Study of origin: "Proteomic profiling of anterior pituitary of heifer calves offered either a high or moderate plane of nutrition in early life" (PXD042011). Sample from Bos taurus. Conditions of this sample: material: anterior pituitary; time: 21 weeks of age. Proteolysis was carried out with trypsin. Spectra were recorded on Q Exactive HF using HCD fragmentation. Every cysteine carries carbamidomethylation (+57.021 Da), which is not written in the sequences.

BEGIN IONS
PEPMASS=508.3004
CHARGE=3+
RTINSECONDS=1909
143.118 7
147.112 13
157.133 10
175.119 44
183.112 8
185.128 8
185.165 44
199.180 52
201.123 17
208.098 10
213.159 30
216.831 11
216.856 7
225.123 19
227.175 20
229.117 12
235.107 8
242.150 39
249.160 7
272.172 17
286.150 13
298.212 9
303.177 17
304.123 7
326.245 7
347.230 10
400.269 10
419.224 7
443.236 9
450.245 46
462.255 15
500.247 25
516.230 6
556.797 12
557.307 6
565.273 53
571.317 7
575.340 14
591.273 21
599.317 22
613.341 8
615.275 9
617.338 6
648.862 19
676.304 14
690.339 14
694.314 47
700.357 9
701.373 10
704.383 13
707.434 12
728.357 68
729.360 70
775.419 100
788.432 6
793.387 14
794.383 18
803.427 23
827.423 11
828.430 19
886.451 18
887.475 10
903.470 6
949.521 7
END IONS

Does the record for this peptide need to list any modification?
None to report.

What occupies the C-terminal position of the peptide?
R, arginine.

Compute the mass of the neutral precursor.
In daltons, 1521.879, from (m/z − 1.00728) × 3.

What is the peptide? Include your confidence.
LLALYNQGHIKPR - very high

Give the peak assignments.
175.119 is y1, 199.180 is a2, 227.175 is b2, 272.172 is y2, 298.212 is b3, 400.269 is y3, 556.797 is y9^2, 613.341 is y10^2, 648.862 is y11^2, 707.434 is y6, 949.521 is y8